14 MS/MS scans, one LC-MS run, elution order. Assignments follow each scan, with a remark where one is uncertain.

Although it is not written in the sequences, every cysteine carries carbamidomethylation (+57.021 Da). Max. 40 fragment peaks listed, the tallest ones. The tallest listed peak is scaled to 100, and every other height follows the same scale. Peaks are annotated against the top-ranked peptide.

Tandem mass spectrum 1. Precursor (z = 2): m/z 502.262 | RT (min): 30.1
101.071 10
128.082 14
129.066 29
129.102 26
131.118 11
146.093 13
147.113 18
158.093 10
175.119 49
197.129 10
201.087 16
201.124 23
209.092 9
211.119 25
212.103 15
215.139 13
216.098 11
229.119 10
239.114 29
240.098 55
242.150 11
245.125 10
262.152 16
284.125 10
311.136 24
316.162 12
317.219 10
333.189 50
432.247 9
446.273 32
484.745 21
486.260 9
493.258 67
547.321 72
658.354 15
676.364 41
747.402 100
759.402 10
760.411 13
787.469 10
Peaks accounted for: {"y1": 175.12, "y2": 262.15, "y3": 333.19, "y4": 446.27, "y5": 547.32, "y6": 676.36, "y7": 747.40, "y1-NH3": 158.09, "y2-NH3": 245.13, "y3-NH3": 316.16, "y6-H2O": 658.35, "b2-H2O": 239.11, "b2-NH3": 240.10, "b3-NH3": 311.14, "a1": 101.07, "precursor-H2O++": 493.26, "internal TI-H2O": 197.13, "internal AE": 201.09, "internal TI": 215.14}
Assignment: QQAETIASR - secure, 99%
Measured neutral mass: 1002.509 Da

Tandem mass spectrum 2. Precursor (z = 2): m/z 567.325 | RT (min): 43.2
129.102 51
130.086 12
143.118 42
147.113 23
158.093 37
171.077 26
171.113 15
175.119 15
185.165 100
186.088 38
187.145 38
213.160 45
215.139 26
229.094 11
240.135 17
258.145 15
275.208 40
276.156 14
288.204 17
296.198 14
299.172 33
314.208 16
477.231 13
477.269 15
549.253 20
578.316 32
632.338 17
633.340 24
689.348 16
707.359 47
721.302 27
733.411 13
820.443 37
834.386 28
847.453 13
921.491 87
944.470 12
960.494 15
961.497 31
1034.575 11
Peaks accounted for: {"y1": 147.11, "y2": 275.21, "y4": 477.27, "y5": 578.32, "y6": 707.36, "y7": 820.44, "y8": 921.49, "y9": 1034.58, "b2": 213.16, "b3": 314.21, "y1-H2O": 129.10, "y1-NH3": 130.09, "y6-H2O": 689.35, "b3-H2O": 296.20, "a2": 185.17, "internal LT-CO": 187.15, "internal LT": 215.14}
Assignment: VLTLETSDKK - secure, 99%
Measured neutral mass: 1132.635 Da

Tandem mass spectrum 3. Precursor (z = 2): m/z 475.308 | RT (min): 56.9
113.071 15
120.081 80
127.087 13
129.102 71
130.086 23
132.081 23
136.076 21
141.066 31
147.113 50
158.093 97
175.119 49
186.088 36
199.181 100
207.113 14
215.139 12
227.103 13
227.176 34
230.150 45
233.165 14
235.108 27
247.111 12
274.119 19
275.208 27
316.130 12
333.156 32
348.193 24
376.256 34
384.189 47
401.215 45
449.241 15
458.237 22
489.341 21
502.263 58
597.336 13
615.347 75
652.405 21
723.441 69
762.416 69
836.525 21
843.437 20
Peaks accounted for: {"y1": 147.11, "y2": 275.21, "y3": 376.26, "y4": 489.34, "y5": 652.41, "y6": 723.44, "y7": 836.53, "b2": 227.18, "y1-H2O": 129.10, "y1-NH3": 130.09, "a2": 199.18, "internal LAY": 348.19, "internal AYLT": 449.24, "Y immonium": 136.08}
Assignment: LLAYLTKK - secure, 99%
Measured neutral mass: 948.601 Da
Probably co-isolated: NAFLTPER, charge 2, m/z 474.25; its peaks: y1 175.12, b2 186.09, b3 333.16, y3 401.22, y4 502.26, y5 615.35, y6 762.42

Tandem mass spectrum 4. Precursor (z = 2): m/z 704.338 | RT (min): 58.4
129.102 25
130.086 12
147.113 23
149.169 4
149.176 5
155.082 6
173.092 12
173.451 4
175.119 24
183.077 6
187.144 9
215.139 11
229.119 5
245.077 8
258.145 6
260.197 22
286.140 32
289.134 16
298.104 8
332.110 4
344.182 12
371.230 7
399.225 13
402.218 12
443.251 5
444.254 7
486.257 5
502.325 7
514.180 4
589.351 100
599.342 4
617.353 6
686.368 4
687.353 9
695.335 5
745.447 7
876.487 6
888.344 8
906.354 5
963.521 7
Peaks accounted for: {"y1": 147.11, "y2": 260.20, "y4": 502.33, "y5": 617.35, "y6": 745.45, "y7": 876.49, "y8": 963.52, "b8": 906.35, "y1-H2O": 129.10, "y1-NH3": 130.09, "y3-H2O": 371.23, "y5-H2O": 599.34, "b2-H2O": 183.08, "b3-H2O": 298.10, "b5-H2O": 514.18, "b8-H2O": 888.34, "a2": 173.09, "precursor-H2O++": 695.34, "internal DES": 332.11, "internal KDIE": 486.26}
Assignment: EADESMKDIELK - secure, 99%
Measured neutral mass: 1406.661 Da

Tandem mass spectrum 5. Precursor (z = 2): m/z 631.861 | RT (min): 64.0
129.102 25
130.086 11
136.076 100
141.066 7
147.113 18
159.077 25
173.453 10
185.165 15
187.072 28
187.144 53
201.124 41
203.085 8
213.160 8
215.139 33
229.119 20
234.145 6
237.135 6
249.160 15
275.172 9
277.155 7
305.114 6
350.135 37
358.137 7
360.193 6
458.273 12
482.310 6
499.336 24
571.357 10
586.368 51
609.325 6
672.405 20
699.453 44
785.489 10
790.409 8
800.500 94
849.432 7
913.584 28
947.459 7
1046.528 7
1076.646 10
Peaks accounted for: {"y1": 147.11, "y4": 499.34, "y5": 586.37, "y6": 699.45, "y7": 800.50, "y8": 913.58, "y9": 1076.65, "b2": 187.07, "b3": 350.14, "y1-H2O": 129.10, "y1-NH3": 130.09, "y4-NH3": 482.31, "a2": 159.08, "internal LT-CO": 187.14, "internal LS": 201.12, "internal LT": 215.14, "internal YL-CO": 249.16, "internal YL": 277.16, "Y immonium": 136.08}
Assignment: GEYLTLSPVRK - uncertain, 50% or GEYITLSPVRK - uncertain, 50%
Mass alone cannot separate the I and L versions.
Measured neutral mass: 1261.707 Da

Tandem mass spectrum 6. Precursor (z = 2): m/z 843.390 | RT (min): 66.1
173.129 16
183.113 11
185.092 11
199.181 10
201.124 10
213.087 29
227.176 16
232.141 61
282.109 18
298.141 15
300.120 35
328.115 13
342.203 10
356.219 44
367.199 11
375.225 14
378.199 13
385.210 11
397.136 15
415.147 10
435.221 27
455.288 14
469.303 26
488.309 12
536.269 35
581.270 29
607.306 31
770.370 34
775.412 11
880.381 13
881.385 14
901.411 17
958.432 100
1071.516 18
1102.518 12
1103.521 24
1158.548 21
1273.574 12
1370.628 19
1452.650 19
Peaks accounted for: {"y4": 378.20, "y5": 435.22, "y6": 536.27, "y7": 607.31, "y8": 770.37, "y9": 901.41, "y10": 958.43, "y11": 1071.52, "y12": 1158.55, "y13": 1273.57, "y14": 1370.63, "b2": 201.12, "b2-H2O": 183.11, "b3-H2O": 298.14, "a2": 173.13, "internal DP-CO": 185.09, "internal DP": 213.09, "internal PDS-H2O": 282.11, "internal PDS": 300.12, "internal DPD": 328.12, "internal DPDS": 415.15}
Assignment: VTDPDSIGMYATGSGSK - secure, 99%
Measured neutral mass: 1684.765 Da

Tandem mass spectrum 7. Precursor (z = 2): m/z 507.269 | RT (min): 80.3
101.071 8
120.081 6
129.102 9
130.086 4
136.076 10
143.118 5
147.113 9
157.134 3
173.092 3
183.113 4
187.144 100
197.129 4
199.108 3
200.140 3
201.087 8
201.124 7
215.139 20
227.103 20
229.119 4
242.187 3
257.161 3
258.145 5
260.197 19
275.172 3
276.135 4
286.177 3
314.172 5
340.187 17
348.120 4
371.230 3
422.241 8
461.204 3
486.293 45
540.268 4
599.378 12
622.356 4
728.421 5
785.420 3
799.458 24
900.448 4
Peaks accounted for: {"y1": 147.11, "y2": 275.17, "y3": 422.24, "y5": 622.36, "y6": 785.42, "y7": 900.45, "b2": 229.12, "y1-H2O": 129.10, "y1-NH3": 130.09, "y2-H2O": 257.16, "y2-NH3": 258.15, "b4-H2O": 461.20, "a2": 201.12, "Q immonium": 101.07, "F immonium": 120.08, "Y immonium": 136.08}
Assignment: IDYSIFQK - secure, 99%
Measured neutral mass: 1012.523 Da
Probably co-isolated: TLAELPELK, charge 2, m/z 507.30; its peaks: b2 215.14, y2 260.20, b3 286.18, y4 486.29, y5 599.38, y6 728.42, y7 799.46

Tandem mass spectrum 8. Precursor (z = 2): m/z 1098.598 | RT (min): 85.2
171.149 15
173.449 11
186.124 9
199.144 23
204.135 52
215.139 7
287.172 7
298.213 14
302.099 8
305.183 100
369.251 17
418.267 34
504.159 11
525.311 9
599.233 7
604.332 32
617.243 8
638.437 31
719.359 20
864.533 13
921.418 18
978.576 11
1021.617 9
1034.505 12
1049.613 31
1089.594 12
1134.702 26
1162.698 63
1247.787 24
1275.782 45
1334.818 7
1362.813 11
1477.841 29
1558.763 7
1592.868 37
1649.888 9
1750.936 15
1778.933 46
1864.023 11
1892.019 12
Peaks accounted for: {"y2": 204.14, "y3": 305.18, "y4": 418.27, "y6": 604.33, "y7": 719.36, "y9": 921.42, "y10": 1034.51, "y15": 1558.76, "b2": 199.14, "b3": 298.21, "b4": 369.25, "b6": 638.44, "b8": 864.53, "b9": 978.58, "b10": 1049.61, "b10++": 525.31, "b11": 1162.70, "b12": 1275.78, "b13": 1362.81, "b14": 1477.84, "b15": 1592.87, "b16": 1649.89, "b17": 1778.93, "b18": 1892.02, "y2-H2O": 186.12, "y3-H2O": 287.17, "a2": 171.15, "a10": 1021.62, "a11": 1134.70, "a12": 1247.79, "a13": 1334.82, "a17": 1750.94, "a18": 1864.02, "precursor-H2O++": 1089.59, "internal IT": 215.14, "internal DGE": 302.10}
Assignment: VVVAIRPENAILSDDGEITGK - secure, 99%
Measured neutral mass: 2195.181 Da

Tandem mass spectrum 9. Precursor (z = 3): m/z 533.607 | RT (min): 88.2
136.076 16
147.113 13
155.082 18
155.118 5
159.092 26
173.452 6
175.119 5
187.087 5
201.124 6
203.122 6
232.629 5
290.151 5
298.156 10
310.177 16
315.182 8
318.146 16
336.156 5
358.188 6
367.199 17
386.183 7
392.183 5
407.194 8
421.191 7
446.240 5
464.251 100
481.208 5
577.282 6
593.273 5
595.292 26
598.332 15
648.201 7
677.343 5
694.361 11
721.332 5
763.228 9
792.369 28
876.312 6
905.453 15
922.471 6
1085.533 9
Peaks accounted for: {"y1": 147.11, "y2": 310.18, "y3": 367.20, "y4": 464.25, "y4++": 232.63, "y5": 595.29, "y6": 694.36, "y8": 922.47, "y9": 1085.53, "b4": 386.18, "b6": 677.34, "b7": 792.37, "b8": 905.45, "y4-H2O": 446.24, "a4": 358.19, "internal PG": 155.08, "internal WK": 315.18, "internal PGY": 318.15, "internal YDI": 392.18, "internal KYD": 407.19, "internal WKYD": 593.27, "Y immonium": 136.08, "W immonium": 159.09}
Assignment: AGAWKYDIVMPGYK - secure, 99%
Measured neutral mass: 1597.799 Da

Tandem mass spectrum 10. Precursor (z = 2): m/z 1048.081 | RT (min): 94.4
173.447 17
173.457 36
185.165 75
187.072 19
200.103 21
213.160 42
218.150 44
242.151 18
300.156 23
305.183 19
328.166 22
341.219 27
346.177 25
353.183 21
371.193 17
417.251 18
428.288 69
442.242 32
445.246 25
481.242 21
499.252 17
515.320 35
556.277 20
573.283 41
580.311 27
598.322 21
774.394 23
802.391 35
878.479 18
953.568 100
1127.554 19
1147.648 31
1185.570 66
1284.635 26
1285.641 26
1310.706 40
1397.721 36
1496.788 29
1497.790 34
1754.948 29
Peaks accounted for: {"y2": 218.15, "y4": 428.29, "y5": 515.32, "y9": 953.57, "y11": 1147.65, "y12": 1310.71, "y16": 1754.95, "b2": 213.16, "b3": 341.22, "a2": 185.17, "internal PTF-H2O": 328.17, "internal PTF": 346.18, "internal PTFV": 445.25}
Assignment: VIQPTFVYGHPVEISPLAK - probable, 90%
Measured neutral mass: 2094.147 Da
Probably co-isolated: EGLAQVVLVGNQEAIMHSAK, charge 2, m/z 1047.55; its peaks: b2 187.07, b3 300.16, y3 305.18, b4 371.19, y4 442.24, b5 499.25, y5 573.28, b6 598.32, y11 1185.57, y12 1284.64, y13 1397.72, y14 1496.79

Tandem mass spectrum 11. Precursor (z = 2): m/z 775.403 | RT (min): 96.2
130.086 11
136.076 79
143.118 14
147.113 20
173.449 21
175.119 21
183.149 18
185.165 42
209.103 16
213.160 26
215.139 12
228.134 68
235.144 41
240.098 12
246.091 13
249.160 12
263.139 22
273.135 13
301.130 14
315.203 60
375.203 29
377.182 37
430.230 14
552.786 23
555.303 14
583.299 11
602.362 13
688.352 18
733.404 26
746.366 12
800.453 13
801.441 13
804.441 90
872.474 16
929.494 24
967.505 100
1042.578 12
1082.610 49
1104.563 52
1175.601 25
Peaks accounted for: {"y1": 175.12, "y6": 602.36, "y7": 733.40, "y8": 804.44, "y9": 967.51, "y10": 1104.56, "y10++": 552.79, "y11": 1175.60, "b2": 228.13, "b3": 375.20, "b5": 583.30, "b6": 746.37, "b13++": 688.35, "a5": 555.30, "internal AH": 209.10, "internal TL": 215.14, "internal HY-CO": 273.14, "internal HY": 301.13, "Y immonium": 136.08}
Assignment: LNFAHYAMTLGGVR - secure, 99%
Measured neutral mass: 1548.791 Da

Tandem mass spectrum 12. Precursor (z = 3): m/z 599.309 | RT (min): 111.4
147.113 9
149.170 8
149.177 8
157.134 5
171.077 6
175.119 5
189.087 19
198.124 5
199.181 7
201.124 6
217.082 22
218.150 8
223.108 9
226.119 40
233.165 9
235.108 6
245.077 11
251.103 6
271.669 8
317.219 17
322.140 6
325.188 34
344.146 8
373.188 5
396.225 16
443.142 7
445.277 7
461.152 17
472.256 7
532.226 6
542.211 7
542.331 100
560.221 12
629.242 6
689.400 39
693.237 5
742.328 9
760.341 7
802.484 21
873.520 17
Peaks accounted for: {"y1": 147.11, "y2": 218.15, "y3": 317.22, "y4": 445.28, "y5": 542.33, "y5++": 271.67, "y6": 689.40, "y7": 802.48, "y8": 873.52, "b2": 217.08, "b4": 461.15, "b5": 560.22, "b7": 760.34, "y2-NH3": 201.12, "b4-H2O": 443.14, "b5-H2O": 542.21, "b7-H2O": 742.33, "a2": 189.09, "a5": 532.23, "internal PQ-CO": 198.12, "internal SY-CO": 223.11, "internal PQ": 226.12, "internal YA": 235.11, "internal ED": 245.08, "internal SY": 251.10, "internal SYA": 322.14, "internal PQV": 325.19, "internal EDV": 344.15, "internal FPQ": 373.19, "internal PQVA": 396.23, "internal FPQV": 472.26}
Assignment: SEEDVLSYALFPQVAK - secure, 99%
Measured neutral mass: 1794.905 Da

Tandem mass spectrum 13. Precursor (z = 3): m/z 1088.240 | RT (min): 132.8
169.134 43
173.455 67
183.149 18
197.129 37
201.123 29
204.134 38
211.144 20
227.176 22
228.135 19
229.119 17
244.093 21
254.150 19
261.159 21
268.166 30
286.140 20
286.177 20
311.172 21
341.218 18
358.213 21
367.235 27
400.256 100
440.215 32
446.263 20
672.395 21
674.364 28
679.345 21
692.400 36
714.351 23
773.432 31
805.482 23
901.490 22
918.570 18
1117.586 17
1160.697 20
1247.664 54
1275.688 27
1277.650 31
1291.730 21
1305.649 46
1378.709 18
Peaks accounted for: {"y4": 446.26, "y6": 692.40, "y7": 805.48, "y8": 918.57, "y10": 1160.70, "y11": 1291.73, "b6": 674.36, "b7": 773.43, "b8": 901.49, "b12": 1305.65, "b23-NH3++": 1277.65, "internal VDA": 286.14, "internal PVN": 311.17, "internal EPVN": 440.22}
Assignment: GRDVFVVQSTSEPVNENLMELLIFVDALK - probable, 90%
Measured neutral mass: 3261.698 Da

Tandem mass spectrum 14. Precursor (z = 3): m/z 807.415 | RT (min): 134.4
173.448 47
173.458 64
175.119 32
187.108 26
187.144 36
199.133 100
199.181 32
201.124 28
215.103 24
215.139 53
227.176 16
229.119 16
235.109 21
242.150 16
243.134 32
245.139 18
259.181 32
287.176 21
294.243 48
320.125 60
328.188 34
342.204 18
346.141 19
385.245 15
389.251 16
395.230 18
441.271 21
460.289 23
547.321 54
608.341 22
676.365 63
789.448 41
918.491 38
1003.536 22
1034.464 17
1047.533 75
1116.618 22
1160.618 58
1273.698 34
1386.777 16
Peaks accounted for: {"y1": 175.12, "y3": 389.25, "y4": 460.29, "y5": 547.32, "y6": 676.37, "y7": 789.45, "y7++": 395.23, "y8": 918.49, "y9": 1047.53, "y10": 1160.62, "y11": 1273.70, "y12": 1386.78, "b3": 320.13, "b11": 1034.46, "internal LT-CO": 187.14, "internal IL-CO": 199.18, "internal LT": 215.14, "internal IL": 227.18, "internal AGI": 242.15, "internal LE": 243.13}
Assignment: DGFVMGEGAGILILEELESALTR - secure, 99%
Measured neutral mass: 2419.223 Da

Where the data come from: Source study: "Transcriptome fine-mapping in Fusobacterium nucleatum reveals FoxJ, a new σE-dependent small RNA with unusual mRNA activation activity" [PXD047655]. Sample source (organism): Fusobacterium nucleatum subsp. nucleatum ATCC 23726. Recorded for this sample: strain: ATCC 23726; material: cells; genome: NZ_CP028109.1. The protease used was trypsin. Instrument: Orbitrap Fusion (fragmentation by HCD).